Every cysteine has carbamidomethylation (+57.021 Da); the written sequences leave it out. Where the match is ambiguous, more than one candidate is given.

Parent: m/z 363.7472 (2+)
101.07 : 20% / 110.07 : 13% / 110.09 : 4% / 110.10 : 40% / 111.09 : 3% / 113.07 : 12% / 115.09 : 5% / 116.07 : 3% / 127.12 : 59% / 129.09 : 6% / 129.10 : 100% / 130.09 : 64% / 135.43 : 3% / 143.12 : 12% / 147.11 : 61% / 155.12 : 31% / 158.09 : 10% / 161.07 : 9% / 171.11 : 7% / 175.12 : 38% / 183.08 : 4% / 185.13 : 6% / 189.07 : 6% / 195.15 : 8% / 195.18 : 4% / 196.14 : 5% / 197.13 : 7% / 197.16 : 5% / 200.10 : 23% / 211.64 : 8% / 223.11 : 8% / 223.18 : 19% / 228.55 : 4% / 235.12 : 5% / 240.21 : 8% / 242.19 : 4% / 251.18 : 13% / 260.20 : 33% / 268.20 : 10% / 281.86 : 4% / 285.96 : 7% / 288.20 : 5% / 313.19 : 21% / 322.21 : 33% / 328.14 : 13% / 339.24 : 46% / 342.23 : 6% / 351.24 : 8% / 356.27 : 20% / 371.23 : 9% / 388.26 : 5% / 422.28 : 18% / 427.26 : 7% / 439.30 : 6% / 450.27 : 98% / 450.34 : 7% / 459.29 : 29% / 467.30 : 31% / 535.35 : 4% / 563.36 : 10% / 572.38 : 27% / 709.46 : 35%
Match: KLPAGIK
Estimated probability: 0.70
Other candidates: something unlisted, probability 0.30
Neutral mass: 725.480 Da
Peak labels:
  147.11 y(1)
  260.20 y(2)
  388.26 y(4)
  242.19 b(2)
  339.24 b(3)
  467.30 b(5)
  129.10 y(1)-H2O
  130.09 y(1)-NH3
  371.23 y(4)-NH3
  322.21 b(3)-NH3
  197.13 b(4)-NH3 2+
  450.27 b(5)-NH3
  563.36 b(6)-NH3

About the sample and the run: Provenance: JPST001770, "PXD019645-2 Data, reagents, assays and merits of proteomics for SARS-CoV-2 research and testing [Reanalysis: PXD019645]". Peptides were generated by digestion with trypsin. Mass spectrometer used: Orbitrap Fusion Lumos.